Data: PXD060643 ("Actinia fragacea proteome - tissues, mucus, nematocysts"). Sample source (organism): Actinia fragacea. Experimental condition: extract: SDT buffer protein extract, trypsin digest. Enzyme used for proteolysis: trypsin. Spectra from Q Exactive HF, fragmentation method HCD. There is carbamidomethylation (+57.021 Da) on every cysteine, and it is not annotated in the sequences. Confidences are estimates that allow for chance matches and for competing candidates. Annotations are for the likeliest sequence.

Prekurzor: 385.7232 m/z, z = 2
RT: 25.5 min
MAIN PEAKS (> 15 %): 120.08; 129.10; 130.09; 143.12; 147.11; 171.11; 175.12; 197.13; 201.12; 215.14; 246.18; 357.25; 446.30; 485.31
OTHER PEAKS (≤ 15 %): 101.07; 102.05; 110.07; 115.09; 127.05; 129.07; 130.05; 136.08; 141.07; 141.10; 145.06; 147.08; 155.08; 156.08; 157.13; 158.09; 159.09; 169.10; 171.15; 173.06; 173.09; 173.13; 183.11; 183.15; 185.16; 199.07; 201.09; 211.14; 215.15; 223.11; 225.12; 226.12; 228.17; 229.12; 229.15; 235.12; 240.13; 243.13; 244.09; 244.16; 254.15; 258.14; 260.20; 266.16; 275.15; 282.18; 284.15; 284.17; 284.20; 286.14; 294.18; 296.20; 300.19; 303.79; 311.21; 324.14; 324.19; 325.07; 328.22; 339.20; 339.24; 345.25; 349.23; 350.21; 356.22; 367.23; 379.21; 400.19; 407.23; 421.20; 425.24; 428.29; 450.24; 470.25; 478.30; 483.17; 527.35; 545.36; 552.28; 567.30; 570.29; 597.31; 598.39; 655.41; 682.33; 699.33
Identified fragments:
485.31  y5
147.11  y1
357.25  y3
129.10  y1-H2O
130.09  y1-NH3
226.12  internal GAP
173.06  b2
145.06  a2
598.39  y6
282.18  internal API
428.29  y4
260.20  y2
339.20  internal LGAP
258.14  a3
286.14  b3
339.24  y3-H2O
655.41  y7
Proposed sequence: N[Deamidated]GLGAPIK [99%]
Elemental formula: C34H59N9O11
Calculated mass: 769.4334 Da
Explained intensity: 27%
Bonds covered: 7 of 7
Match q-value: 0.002
From protein: Acidic mammalian chitinase-like (LOC116288316, A0A6P8HE76)
Measured neutral mass: 769.432 Da
Stretches of unproven order: none